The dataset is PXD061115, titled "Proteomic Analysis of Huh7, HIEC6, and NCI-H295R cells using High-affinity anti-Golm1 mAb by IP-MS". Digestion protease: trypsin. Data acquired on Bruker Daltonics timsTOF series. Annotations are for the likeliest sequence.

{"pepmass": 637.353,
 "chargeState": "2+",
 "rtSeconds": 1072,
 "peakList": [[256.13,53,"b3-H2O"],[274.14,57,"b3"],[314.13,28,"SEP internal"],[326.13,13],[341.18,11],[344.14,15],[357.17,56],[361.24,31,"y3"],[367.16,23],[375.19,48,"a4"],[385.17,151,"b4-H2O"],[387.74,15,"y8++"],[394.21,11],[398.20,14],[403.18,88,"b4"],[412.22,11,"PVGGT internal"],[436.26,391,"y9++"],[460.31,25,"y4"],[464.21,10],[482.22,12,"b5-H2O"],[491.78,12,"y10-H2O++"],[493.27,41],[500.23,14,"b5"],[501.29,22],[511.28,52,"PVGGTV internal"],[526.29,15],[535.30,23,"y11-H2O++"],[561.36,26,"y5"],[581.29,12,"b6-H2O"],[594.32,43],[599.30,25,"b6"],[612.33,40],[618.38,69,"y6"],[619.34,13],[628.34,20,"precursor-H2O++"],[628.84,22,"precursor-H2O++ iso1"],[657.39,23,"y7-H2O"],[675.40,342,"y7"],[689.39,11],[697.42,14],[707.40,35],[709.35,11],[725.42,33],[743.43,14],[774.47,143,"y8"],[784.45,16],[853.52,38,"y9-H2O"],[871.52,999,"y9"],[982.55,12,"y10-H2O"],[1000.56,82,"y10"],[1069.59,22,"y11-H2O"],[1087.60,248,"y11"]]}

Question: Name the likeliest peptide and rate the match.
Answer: SVSEPVGGTVTIK - firm, 99%

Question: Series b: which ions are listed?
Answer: b3, b4, b5 and b6.